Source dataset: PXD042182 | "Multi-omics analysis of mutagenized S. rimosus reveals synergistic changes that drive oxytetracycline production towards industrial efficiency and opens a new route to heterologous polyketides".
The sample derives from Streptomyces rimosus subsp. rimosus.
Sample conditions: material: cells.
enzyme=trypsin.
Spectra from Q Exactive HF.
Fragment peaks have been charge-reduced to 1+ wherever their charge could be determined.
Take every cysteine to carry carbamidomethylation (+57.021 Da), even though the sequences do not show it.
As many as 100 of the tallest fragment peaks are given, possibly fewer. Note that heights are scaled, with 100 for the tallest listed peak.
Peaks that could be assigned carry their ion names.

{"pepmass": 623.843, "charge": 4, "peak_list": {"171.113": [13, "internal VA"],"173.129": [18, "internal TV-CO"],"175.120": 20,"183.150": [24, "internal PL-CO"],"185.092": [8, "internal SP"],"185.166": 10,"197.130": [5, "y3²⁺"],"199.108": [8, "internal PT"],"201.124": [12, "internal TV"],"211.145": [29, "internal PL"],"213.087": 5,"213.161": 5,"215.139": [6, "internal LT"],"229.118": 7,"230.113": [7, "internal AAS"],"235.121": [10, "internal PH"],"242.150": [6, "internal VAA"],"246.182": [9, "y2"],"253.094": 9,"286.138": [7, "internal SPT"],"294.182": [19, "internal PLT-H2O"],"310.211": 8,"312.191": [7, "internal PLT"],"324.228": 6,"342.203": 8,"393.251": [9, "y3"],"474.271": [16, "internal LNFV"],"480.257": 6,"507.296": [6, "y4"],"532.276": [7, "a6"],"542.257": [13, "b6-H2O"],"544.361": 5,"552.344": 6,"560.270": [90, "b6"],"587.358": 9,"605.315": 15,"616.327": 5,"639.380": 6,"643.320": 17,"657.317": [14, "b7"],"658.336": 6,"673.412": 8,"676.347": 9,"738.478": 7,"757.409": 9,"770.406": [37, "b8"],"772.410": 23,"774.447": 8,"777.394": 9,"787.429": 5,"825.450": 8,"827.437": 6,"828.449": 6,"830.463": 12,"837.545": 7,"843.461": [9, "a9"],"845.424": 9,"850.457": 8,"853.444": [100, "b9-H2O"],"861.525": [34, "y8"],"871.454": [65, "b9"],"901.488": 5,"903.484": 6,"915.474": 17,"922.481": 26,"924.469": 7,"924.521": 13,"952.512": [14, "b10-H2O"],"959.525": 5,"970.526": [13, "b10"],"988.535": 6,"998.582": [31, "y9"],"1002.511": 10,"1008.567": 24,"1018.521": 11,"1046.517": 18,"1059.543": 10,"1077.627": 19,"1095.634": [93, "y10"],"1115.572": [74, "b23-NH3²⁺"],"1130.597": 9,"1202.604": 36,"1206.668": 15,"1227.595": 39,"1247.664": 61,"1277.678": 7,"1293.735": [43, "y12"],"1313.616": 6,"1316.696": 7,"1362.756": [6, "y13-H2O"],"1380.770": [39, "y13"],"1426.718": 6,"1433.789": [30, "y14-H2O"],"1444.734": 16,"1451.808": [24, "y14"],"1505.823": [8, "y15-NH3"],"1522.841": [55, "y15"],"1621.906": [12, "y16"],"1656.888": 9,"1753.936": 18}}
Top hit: KADSSAPLTVAASPTPHGAILNFVK 99%
Explained intensity: 60%
Bond coverage: 14 of 24
Source protein: Lipoprotein (SRIMR7_33985, A0ABY3ZBL7)
Residues: 37-61
Residues whose order the peaks leave open: K1-A6, P14-T15, G18-L21, V24-K25